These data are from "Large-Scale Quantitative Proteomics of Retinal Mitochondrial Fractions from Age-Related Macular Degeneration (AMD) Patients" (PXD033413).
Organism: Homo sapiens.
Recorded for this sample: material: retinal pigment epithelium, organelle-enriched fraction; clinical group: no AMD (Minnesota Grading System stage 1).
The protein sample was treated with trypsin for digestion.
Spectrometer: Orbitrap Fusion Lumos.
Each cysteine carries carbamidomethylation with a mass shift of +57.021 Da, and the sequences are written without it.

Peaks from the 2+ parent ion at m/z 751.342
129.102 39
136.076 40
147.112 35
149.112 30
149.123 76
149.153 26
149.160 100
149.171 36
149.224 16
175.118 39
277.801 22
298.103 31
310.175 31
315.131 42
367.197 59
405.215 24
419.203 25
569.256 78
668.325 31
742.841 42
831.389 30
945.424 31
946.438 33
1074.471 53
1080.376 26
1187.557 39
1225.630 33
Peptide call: QGELENYVSDGYK, 99%
PTMs: none
Calculated monoisotopic mass: 1500.6733 Da
Cleavages seen: 9 of 12
Source protein: BAR/IMD domain-containing adapter protein 2 (BAIAP2, Q9UQB8)
Organism: Homo sapiens
Precursor neutral mass: 1500.669 Da
Residues whose order the peaks leave open: Q1-E3, S9-D10
Labelled peaks: y1-H2O (129.102); Imm-Y (136.076); y1 (147.112); b3-NH3 (298.103); y2 (310.175); b3 (315.131); y3 (367.197); y5 (569.256); y6 (668.325); y7 (831.389); y8 (945.424); y9 (1074.471); y10 (1187.557)